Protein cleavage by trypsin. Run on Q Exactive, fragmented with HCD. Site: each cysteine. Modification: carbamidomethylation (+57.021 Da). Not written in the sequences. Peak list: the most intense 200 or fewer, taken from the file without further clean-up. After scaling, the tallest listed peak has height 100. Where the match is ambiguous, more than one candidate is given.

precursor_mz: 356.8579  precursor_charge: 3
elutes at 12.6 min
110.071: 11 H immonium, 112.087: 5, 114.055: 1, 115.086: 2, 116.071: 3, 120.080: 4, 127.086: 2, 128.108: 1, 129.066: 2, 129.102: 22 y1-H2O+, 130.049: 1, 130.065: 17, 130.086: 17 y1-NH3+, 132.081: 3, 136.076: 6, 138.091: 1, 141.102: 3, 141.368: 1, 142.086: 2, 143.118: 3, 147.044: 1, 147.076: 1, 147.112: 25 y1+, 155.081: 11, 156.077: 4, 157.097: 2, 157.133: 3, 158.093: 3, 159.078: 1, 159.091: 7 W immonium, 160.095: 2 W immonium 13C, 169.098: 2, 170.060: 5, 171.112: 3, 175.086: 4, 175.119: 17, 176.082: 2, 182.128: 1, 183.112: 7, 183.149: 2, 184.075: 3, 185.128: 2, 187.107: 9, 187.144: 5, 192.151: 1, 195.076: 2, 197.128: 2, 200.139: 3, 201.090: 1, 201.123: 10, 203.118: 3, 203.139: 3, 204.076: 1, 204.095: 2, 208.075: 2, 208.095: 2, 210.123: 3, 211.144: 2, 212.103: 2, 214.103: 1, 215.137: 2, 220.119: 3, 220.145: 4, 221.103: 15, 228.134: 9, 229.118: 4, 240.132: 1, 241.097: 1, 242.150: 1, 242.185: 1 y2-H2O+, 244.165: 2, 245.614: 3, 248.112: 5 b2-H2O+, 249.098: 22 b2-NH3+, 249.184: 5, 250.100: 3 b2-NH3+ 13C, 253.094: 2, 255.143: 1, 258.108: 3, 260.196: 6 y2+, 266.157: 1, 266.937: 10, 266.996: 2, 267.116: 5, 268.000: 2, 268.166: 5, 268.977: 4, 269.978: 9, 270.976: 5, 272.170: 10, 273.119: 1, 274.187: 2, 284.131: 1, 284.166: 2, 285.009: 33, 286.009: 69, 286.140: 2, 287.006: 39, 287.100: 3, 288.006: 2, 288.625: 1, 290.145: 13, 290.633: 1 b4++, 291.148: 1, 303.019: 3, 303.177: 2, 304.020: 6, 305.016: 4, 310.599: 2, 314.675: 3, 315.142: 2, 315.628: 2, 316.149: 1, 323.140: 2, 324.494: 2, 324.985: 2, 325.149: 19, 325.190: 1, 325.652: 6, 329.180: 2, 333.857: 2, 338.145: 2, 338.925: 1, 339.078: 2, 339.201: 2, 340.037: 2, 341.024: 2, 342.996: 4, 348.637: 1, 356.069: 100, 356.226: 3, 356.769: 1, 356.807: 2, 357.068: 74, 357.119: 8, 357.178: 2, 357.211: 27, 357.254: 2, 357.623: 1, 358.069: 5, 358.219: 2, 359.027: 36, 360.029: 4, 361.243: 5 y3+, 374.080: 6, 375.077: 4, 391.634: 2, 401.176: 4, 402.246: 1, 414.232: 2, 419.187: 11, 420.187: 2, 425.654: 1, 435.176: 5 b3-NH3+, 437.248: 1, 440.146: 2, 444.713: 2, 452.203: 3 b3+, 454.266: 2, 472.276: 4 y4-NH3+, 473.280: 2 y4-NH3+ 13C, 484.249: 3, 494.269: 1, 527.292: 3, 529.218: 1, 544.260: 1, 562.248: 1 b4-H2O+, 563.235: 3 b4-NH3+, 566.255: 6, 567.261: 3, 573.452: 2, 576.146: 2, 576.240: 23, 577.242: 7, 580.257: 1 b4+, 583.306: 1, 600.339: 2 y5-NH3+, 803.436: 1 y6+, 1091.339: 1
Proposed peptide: QHWQQTLK
How sure: 0.90
Mods: none | Elemental formula: C48H73N15O13 | Precursor mass error: +0.6 ppm | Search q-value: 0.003